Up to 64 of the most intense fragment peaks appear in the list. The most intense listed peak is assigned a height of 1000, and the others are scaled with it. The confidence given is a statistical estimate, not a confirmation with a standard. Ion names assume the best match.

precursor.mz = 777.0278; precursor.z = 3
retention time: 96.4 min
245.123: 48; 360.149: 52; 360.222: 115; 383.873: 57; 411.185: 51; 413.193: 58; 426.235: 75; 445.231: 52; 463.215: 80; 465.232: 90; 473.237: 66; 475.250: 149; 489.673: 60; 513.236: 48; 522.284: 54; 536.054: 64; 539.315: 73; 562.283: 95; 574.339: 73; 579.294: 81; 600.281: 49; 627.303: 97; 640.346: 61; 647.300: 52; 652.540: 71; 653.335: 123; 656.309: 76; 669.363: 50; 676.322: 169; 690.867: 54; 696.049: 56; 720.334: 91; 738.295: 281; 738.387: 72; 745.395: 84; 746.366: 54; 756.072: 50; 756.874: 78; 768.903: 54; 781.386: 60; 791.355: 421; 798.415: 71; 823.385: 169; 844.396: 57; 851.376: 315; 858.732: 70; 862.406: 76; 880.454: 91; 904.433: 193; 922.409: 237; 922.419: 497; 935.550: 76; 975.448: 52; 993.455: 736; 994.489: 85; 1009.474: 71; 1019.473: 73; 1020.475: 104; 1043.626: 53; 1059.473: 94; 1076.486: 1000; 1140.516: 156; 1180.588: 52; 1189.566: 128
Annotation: y4 = 360.222 | y5 = 475.250 | y6 = 562.283 | y7 = 676.322 | b7 = 738.295 | y8 = 791.355 | a8 = 823.385 | b8 = 851.376 | y9 = 904.433 | b9 = 922.419 | b10-H2O = 975.448 | b10 = 993.455 | y10 = 1019.473 | y11-NH3 = 1059.473 | y11 = 1076.486 | b11 = 1140.516 | y12 = 1189.566
Putative IDs:
1. MPASFGM[+15.9949]IAAFLGDLDNSDGVGK - low, 50%
2. M[+15.9949]PASFGMIAAFLGDLDNSDGVGK - low, 50%
Localization is not certain.

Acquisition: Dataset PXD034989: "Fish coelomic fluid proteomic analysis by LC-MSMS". The protease here was trypsin. These spectra were measured on timsTOF Pro.